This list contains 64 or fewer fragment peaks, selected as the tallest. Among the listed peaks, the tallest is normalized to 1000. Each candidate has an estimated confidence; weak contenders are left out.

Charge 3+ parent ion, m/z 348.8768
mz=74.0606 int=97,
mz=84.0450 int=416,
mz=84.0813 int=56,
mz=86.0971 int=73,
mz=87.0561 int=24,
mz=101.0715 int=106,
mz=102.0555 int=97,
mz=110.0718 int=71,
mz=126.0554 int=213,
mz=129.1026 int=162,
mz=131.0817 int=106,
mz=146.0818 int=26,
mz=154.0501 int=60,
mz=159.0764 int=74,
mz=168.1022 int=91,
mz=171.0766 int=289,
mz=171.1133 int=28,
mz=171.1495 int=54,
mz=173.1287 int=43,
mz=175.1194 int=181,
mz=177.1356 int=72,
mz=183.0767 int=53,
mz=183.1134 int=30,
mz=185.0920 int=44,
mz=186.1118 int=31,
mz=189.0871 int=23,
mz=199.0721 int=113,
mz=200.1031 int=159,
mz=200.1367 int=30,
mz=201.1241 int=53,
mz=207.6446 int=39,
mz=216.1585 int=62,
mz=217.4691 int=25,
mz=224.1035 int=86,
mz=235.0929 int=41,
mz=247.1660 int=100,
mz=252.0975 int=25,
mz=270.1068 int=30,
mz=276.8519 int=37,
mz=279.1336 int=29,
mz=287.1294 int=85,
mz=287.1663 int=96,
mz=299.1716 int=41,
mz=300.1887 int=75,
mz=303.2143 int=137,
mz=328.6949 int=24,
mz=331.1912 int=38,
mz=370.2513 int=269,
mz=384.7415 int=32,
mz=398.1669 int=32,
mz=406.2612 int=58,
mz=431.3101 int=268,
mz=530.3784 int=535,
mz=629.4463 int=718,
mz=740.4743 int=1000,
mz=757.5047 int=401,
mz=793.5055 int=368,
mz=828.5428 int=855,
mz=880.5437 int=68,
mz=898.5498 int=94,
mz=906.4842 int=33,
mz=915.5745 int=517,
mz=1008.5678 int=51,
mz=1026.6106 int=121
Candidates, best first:
1. ESAQVVKKR [99%]
Modifications: none; Calculated monoisotopic mass: 1043.6087 Da; Precursor mass error: -0.2 ppm; Intensity explained: 66%; Bond coverage: 8 of 8; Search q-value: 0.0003; Source protein: Adenylate cyclase type 3 (ADCY3, O60266); Precursor neutral mass: 1043.609 Da
Interpreted peaks:
84.0450	immonium E-H2O
84.0813	immonium K-NH3
101.0715	immonium Q
102.0555	a1
131.0817	internal SA-CO
159.0764	internal SA
175.1194	y1
189.0871	a2
199.0721	b2-H2O
200.1031	internal AQ
207.6446	y3-NH3^2
216.1585	y3^2
270.1068	b3-H2O
276.8519	y7^3
299.1716	internal AQV
303.2143	y2
398.1669	b4-H2O
406.2612	y7-NH3^2
431.3101	y3
530.3784	y4
629.4463	y5
740.4743	y6-NH3
757.5047	y6
828.5428	y7
898.5498	y8-NH3
915.5745	y8

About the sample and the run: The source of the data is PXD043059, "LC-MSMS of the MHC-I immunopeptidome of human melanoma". Material from Homo sapiens was analysed. The sample: extract: MHC class I immunoprecipitated peptides. Enzyme field: none; sample not digested. Instrument used: orbitrap.